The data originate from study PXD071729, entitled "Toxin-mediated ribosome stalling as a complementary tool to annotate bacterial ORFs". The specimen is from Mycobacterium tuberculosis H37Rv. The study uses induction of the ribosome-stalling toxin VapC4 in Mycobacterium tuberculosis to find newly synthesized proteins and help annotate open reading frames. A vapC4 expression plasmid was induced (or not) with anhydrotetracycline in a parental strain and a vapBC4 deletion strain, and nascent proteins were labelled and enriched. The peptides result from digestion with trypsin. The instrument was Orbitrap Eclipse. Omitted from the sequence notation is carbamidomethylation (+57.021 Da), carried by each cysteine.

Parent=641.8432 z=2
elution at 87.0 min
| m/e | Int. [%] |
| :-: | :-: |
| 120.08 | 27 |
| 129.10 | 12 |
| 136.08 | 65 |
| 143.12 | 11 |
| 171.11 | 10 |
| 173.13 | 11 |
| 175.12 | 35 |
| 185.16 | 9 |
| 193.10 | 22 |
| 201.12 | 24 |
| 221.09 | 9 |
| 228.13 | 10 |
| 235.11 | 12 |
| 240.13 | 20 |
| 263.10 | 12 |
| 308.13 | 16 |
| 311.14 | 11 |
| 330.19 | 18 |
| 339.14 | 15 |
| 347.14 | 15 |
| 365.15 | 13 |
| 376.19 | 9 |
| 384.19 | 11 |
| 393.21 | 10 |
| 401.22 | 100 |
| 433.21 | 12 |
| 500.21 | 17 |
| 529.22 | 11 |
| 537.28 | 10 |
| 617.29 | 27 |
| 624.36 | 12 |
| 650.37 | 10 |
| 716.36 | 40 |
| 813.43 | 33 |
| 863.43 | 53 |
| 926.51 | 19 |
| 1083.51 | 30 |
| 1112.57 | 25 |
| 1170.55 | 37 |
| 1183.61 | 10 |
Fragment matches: imm(F) 120.08, imm(Y) 136.08, a(2) 143.12, b(2) 171.11, y(1) 175.12, b(3) 228.13, y(4) 537.28, y(5) 650.37, y(6) 813.43, y(7) 926.51, y(9) 1112.57, y(10) 1183.61
Assignment: VAGEIYLNTFR
How sure: 0.99
Precursor error: +0.1 ppm
Explained intensity: 31%
Cleavages seen: 8 of 10
Protein match: UDP-glucose 4-epimerase (galE1, P9WN67)
Protein positions: 151-161
Precursor neutral mass: 1281.672 Da
Residues the ladder does not order: N8-F10